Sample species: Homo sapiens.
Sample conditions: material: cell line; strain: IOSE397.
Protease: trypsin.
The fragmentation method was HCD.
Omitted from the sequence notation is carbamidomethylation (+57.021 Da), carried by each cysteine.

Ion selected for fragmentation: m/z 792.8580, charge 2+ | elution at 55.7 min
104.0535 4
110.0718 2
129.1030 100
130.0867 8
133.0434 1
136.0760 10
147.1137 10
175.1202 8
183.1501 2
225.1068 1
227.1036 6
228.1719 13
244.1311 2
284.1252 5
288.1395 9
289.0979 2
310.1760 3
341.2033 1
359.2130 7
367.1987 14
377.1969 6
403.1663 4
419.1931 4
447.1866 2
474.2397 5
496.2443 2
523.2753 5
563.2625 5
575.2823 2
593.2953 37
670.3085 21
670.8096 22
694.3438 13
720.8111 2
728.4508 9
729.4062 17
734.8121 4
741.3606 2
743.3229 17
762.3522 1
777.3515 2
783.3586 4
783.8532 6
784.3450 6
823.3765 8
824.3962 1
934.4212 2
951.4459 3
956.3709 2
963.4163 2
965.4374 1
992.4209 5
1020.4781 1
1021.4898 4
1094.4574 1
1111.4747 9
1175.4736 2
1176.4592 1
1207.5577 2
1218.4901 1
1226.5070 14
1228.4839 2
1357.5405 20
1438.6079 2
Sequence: VKMDCQETPEGYK
Estimated confidence: secure
Theoretical neutral mass: 1583.6960 Da
Mass error: +3.4 ppm
Explained intensity: 70%
Backbone bonds with an ion: 12 of 12
Protein: Filamin-B (FLNB, O75369)
Residues: 2427-2439
Species: Homo sapiens
Stretches of unproven order: none
Peak assignments:
104.0535 4 imm M
110.0718 2 ?
129.1030 100 y1-H2O
130.0867 8 y1-NH3
133.0434 1 imm C(cam)
136.0760 10 imm Y
147.1137 10 y1
175.1202 8 ?
183.1501 2 ?
225.1068 1 ?
227.1036 6 internal PE
228.1719 13 b2
244.1311 2 ?
284.1252 5 internal PEG
288.1395 9 ?
289.0979 2 internal CQ
310.1760 3 y2
341.2033 1 b3-H2O
359.2130 7 b3
367.1987 14 y3
377.1969 6 ?
403.1663 4 ?
419.1931 4 ?
447.1866 2 internal PEGY
474.2397 5 b4
496.2443 2 y4
523.2753 5 ?
563.2625 5 ?
575.2823 2 y5-H2O
593.2953 37 y5
670.3085 21 ?
670.8096 22 ?
694.3438 13 y6
720.8111 2 ?
728.4508 9 ?
729.4062 17 ?
734.8121 4 y12-NH3^2
741.3606 2 ?
743.3229 17 y12^2
762.3522 1 ?
777.3515 2 ?
783.3586 4 ?
783.8532 6 precursor-H2O^2
784.3450 6 precursor-NH3^2
823.3765 8 y7
824.3962 1 ?
934.4212 2 y8-NH3
951.4459 3 y8
956.3709 2 ?
963.4163 2 ?
965.4374 1 ?
992.4209 5 b8
1020.4781 1 ?
1021.4898 4 ?
1094.4574 1 y9-NH3
1111.4747 9 y9
1175.4736 2 ?
1176.4592 1 ?
1207.5577 2 ?
1218.4901 1 ?
1226.5070 14 y10
1228.4839 2 ?
1357.5405 20 y11
1438.6079 2 b12